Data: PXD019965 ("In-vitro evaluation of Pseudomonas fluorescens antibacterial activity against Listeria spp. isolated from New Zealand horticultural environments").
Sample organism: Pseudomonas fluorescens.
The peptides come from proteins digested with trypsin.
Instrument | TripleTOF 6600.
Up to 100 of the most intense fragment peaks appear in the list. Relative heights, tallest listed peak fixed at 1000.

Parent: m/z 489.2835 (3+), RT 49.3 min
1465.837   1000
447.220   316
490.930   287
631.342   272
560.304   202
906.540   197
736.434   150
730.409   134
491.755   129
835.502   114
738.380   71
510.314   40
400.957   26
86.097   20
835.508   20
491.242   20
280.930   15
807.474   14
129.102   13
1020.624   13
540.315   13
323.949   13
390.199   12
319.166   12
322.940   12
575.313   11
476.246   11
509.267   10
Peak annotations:
imm L/I 86.097
y1-H2O+ 129.102
y3+ 319.166
y4+ 390.199
y5+ 447.220
b10++ 510.314
b5+ 540.315
y6+ 560.304
y7+ 631.342
y8+ 730.409
b7+ 736.434
b8+ 835.502
b9+ 906.540
prec+ 1465.837
Candidate: IKPNSPVVAIGADGK
Certainty: tentative, 55%
Could also be: VKPNTPVVAIGADGK, doubtful, 35%